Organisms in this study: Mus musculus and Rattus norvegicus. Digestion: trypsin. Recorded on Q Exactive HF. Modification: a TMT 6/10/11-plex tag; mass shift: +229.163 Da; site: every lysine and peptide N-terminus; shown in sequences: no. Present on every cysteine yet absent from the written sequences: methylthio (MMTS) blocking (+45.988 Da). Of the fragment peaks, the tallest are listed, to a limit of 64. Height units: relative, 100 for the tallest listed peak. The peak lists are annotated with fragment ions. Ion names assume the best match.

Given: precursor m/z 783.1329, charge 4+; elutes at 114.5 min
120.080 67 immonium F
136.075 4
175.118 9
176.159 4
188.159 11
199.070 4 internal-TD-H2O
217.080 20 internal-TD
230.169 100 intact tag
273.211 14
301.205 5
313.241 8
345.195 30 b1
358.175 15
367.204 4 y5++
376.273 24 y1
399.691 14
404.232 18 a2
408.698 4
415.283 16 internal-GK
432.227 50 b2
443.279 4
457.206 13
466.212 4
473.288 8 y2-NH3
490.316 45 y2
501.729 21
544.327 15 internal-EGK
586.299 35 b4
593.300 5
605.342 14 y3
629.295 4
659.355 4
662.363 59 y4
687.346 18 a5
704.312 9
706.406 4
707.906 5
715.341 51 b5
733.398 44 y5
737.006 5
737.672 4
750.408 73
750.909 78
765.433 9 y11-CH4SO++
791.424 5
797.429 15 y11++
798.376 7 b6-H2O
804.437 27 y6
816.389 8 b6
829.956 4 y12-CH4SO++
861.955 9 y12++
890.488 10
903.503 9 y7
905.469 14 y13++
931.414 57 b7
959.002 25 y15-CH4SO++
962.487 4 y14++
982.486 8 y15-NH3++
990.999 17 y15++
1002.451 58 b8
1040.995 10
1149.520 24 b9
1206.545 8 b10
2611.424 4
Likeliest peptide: DSPGETDAFGNSEGKEM[Oxidation]VAAGDNK
Assignment confidence: 0.99
Could also be: none found
PTMs: oxidation on M17
Error: -4.8 ppm
Backbone bonds with an ion: 19 of 23
Order taken from the database: P3-G4, G14-M17